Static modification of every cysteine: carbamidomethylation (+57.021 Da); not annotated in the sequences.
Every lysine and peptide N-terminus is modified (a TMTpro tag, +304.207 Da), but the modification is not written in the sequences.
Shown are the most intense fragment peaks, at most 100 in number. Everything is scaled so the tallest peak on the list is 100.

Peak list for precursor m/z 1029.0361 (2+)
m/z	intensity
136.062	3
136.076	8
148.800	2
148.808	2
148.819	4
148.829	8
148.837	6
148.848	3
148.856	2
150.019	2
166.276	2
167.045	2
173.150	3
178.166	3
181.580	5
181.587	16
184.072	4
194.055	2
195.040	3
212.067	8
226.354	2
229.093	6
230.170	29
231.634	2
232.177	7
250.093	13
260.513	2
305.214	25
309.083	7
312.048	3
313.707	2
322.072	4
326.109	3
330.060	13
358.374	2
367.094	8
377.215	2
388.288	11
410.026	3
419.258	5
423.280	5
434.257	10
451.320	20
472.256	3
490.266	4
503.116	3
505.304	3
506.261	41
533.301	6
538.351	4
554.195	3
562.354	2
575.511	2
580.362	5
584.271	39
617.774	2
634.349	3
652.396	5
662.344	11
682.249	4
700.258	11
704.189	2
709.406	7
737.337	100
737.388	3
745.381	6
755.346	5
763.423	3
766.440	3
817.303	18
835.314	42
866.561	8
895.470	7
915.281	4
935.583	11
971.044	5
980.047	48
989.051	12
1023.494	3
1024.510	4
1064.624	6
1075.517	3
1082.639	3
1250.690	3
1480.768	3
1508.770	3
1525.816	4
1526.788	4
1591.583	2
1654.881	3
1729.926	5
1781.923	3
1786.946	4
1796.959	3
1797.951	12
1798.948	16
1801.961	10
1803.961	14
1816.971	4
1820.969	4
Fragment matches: 451.320 (y1 +K) | 580.362 (y2 +E) | 709.406 (y3 +E) | 895.470 (y5 +GE) | 1024.510 (y6 +E) | 434.257 (b1 +E) | 866.561 (b2 +K) | 562.354 (y2-H2O) | 763.423 (y8-H3PO4++) | 935.583 (b3-H3PO4) | 1064.624 (b4-H3PO4) | 1250.690 (b6-H3PO4) | 1508.770 (b8-H3PO4) | 980.047 (precursor-H3PO4++) | 305.214 (cleaved tag)
Sequences that fit:
#1 EKS(ph)EGEEEK: high
Modifications: phosphorylation on S3
Elemental formula: C66[13C]21H145N14[15N]6O33P
Monoisotopic mass: 2056.0547 Da
Precursor mass error: +1.4 ppm
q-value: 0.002
Protein: Leucine-rich repeat protein (PF3D7_0906700, C0H521)
Taxon: Plasmodium falciparum
Precursor neutral mass: 2056.058 Da
Residues whose order the peaks leave open: G5-E6

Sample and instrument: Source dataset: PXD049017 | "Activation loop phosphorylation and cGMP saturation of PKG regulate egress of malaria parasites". Organism: Plasmodium falciparum 3D7. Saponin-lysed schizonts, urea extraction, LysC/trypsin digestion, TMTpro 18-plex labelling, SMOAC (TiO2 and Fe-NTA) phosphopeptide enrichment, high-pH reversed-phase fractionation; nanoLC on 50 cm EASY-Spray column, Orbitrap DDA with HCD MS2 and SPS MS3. Recorded for this sample: strain: 3D7; material: schizonts; treatment: compound 2 for 2 h then washout for 15 min; extract: phosphopeptides (SMOAC TiO2 and Fe-NTA), high pH reversed-phase fraction; tmt mix: PKG-GFP control, pkg T695A and pkg T695E lines (rapamycin treated), 3 biological x 2 technical replicates; fraction: 4. Cleaved with trypsin. The measurements used Orbitrap Eclipse as the mass spectrometer and HCD for fragmentation.